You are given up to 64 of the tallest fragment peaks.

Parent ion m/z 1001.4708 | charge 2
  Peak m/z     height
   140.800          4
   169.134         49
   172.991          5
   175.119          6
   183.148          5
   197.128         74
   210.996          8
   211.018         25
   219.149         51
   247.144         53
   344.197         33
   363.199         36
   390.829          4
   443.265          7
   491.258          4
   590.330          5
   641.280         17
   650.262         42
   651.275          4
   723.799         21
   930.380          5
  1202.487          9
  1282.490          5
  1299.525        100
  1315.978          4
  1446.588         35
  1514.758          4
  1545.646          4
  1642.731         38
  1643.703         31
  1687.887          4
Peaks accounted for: 1299.525 y11, 197.128 internal PV, 247.144 b2, 219.149 a2, 169.134 internal PV-CO, 650.262 y11(2+), 1642.731 y14, 363.199 y3, 1446.588 y12, 344.197 internal PVF, 723.799 y12(2+), 641.280 y5, 1202.487 y10, 175.119 y1, 1282.490 y11-NH3, 930.380 y7, 1545.646 y13
Match: VFIPVFPGTNC(cam)EYDSTR
Match confidence: 0.99
Modified residues: carbamidomethylation on C11 | Chemical formula: C90H132N22O28S | Theoretical neutral mass: 2000.9302 Da | Error: -1.6 ppm | Explained intensity: 83% | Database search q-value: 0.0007 | Order not shown by the fragments: V1-F2, G8-N10, C11-E12, Y13-D14, S15-T16

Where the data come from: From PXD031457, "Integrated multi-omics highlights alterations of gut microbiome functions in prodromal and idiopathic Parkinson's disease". Recorded for this sample: organism: human gut metagenome; material: feces. Protein cleavage by trypsin. Acquisition was done on Q Exactive HF.